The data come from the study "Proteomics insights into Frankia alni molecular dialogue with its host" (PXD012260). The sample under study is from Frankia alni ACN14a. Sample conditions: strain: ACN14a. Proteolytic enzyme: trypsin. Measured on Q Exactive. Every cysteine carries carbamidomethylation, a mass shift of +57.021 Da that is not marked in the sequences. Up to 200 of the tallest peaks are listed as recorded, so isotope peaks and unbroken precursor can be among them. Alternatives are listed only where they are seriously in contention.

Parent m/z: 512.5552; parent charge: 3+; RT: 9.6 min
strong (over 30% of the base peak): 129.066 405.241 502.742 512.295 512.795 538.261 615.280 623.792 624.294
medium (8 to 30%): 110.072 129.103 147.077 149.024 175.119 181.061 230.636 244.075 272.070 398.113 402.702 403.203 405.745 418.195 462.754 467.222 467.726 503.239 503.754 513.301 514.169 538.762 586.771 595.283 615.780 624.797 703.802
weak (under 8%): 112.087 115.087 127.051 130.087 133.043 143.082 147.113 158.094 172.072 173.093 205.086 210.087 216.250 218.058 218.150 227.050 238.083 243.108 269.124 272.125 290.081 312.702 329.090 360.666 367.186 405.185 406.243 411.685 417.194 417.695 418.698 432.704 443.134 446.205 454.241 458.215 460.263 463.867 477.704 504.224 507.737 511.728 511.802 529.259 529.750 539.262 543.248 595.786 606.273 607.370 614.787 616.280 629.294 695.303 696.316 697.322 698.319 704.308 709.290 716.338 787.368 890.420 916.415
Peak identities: 175.119 is y1 +R; 460.263 is y3 +RE; 230.636 is y3 2+; 367.186 is y6 2+ +SAD; 402.702 is y7 2+ +A; 467.222 is y8 2+ +E; 502.742 is y9 2+ +A; 538.261 is y10 2+ +A; 595.283 is y11 2+ +N; 623.792 is y12 2+ +G; 703.802 is y13 2+ +C; 290.081 is b2 +EC; 158.094 is y1-NH3; 716.338 is y6-NH3; 787.368 is y7-NH3; 916.415 is y8-NH3; 458.215 is y8-H2O 2+; 529.259 is y10-H2O 2+; 529.750 is y10-NH3 2+; 586.771 is y11-NH3 2+; 614.787 is y12-H2O 2+; 615.280 is y12-NH3 2+; 272.070 is b2-H2O; 329.090 is b3-H2O; 443.134 is b4-H2O; 514.169 is b5-H2O; 115.087 is int(AA-CO); 143.082 is int(AA); 172.072 is int(GN); 218.058 is int(CG); 243.108 is int(GNA); 272.125 is int(AAE); 112.087 is imm(R-NH3); 133.043 is imm(C(cam)); 403.203 is y7 2+ isotope; 467.726 is y8 2+ isotope; 503.239 is y9 2+ isotope; 538.762 is y10 2+ isotope; 539.262 is y10 2+ 2nd isotope; 595.786 is y11 2+ isotope; 615.780 is y12-NH3 2+ isotope; 616.280 is y12-NH3 2+ 2nd isotope; 624.294 is y12 2+ isotope; 624.797 is y12 2+ 2nd isotope; 704.308 is y13 2+ isotope
Interpretation: ECGNAAEASADRER
Posterior probability: 99%
Competing matches: none
Calculated mass: 1534.6430 Da
Mass error: +0.5 ppm
Cleavages seen: 10 of 13
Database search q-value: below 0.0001
From protein: GTP pyrophosphokinase ( ATP:GTP 3'-pyrophosphotransferase ppGpp synthetase I (P)ppGpp synthetase) (relA2, Q0RNT9)
Protein positions: 643-656
Species: Frankia alni
Residues the ladder does not order: S9-D11, R12-E13